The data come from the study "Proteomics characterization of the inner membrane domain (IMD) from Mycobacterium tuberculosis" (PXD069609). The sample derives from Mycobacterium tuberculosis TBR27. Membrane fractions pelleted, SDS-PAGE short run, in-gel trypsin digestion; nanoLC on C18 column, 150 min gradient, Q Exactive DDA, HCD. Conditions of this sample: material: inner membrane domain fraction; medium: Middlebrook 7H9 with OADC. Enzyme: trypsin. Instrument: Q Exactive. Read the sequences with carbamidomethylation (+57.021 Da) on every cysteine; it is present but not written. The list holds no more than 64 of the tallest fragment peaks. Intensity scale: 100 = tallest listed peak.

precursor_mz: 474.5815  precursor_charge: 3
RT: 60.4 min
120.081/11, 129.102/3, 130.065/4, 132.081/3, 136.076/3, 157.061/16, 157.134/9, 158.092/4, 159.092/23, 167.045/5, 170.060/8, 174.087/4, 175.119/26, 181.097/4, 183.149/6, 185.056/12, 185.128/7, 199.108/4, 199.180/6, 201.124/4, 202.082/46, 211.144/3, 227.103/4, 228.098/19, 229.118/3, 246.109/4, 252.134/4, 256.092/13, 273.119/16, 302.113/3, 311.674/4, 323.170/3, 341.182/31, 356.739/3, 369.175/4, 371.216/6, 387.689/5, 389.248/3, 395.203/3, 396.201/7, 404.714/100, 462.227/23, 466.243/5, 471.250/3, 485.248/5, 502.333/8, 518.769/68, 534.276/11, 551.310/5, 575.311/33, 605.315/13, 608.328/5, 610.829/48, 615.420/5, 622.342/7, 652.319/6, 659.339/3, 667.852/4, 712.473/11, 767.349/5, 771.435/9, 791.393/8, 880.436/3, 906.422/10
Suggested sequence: SNALLDWAYGRR - 0.99
PTMs: none
Molecular formula: C63H96N20O18
Monoisotopic mass: 1420.7211 Da
Precursor error: +1.1 ppm
Intensity explained: 71%
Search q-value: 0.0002
Species: Mycobacterium tuberculosis
Matched peaks: y(1) +R 175.119, y(4) +YGR 551.310, y(5) +A 622.342, y(5)^2 311.674, y(6)^2 +W 404.714, y(7)^2 +D 462.227, y(8)^2 +L 518.769, y(9)^2 +L 575.311, y(10)^2 +A 610.829, y(11)^2 +N 667.852, b(2) +SN 202.082, b(3) +A 273.119, y(1)-NH3 158.092, y(3)-NH3 371.216, y(4)-NH3 534.276, y(5)-NH3 605.315, y(6)-NH3 791.393, y(6)-NH3^2 396.201, y(7)-NH3 906.422, y(11)-NH3^2 659.339, b(2)-NH3 185.056, b(3)-NH3 256.092, b(4)-NH3 369.175, a(2) 174.087, int(AL-CO) 157.134, int(AL) 185.128, int(LD-CO) 201.124, int(LD) 229.118, int(DW) 302.113, immonium Y 136.076, immonium W 159.092